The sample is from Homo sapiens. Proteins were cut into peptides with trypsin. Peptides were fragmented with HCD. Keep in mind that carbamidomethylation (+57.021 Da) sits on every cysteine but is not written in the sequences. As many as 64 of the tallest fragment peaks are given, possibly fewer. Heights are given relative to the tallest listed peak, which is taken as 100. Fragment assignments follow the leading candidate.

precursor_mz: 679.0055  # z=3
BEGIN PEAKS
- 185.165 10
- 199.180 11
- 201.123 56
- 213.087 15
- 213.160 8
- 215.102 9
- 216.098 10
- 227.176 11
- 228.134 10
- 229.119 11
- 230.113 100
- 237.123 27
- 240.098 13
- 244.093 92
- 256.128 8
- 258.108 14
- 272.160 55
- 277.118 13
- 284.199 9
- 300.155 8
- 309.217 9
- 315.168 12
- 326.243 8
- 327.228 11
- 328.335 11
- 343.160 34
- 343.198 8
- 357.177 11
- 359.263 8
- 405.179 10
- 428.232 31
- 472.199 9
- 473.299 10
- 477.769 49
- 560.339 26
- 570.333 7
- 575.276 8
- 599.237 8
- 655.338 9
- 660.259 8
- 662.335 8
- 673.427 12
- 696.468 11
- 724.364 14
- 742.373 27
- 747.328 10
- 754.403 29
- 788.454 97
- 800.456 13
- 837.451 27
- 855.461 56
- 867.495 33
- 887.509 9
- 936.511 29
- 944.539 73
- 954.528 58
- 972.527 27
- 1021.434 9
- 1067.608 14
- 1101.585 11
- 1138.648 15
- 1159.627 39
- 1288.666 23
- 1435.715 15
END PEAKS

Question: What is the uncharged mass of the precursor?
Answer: The expression (m/z − 1.00728) × 3 evaluates to 2033.995 Da.

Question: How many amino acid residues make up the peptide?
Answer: Peptide length = 18 residues.

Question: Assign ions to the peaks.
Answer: 359.26 y3 +IVK | 473.30 y4 +N | 560.34 y5 +S | 673.43 y6 +L | 788.45 y7 +D | 887.51 y8 +V | 944.54 y9 +G | 1159.63 y11 +SQ | 1288.67 y12 +E | 1435.72 y13 +F | 244.09 b2 +(carb)-EA | 343.16 b3 +V | 472.20 b4 +E | 747.33 b6 +QF | 272.16 y5-NH3++ | 216.10 a2 | 315.17 a3 | 300.16 int(AVE) | 357.18 int(VEQ) | 405.18 int(EQF)

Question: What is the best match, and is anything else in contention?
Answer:
* (carb)-EAVEQFESQGVDLSNIVK: secure

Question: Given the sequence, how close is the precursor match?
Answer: The deviation from the calculated m/z of 679.0041 is +2.0 ppm.